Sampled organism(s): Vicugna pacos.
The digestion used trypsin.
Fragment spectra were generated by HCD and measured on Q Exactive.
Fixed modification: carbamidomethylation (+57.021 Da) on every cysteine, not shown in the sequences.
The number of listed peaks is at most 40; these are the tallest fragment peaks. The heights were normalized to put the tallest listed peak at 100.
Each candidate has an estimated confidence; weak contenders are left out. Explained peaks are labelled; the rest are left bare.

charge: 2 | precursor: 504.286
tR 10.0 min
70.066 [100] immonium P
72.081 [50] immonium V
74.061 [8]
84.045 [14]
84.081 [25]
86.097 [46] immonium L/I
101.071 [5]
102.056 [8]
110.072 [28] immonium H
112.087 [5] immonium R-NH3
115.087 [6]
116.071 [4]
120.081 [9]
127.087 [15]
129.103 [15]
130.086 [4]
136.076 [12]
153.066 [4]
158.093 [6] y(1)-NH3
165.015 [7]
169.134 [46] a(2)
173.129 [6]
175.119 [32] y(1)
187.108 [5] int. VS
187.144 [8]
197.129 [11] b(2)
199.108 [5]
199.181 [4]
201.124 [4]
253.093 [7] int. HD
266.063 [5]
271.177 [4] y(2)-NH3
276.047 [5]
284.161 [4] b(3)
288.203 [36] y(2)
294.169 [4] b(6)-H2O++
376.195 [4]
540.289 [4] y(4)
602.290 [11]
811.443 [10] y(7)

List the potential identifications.
PVSAIHDIR
Match probability: 95%

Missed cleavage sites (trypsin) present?
No missed sites.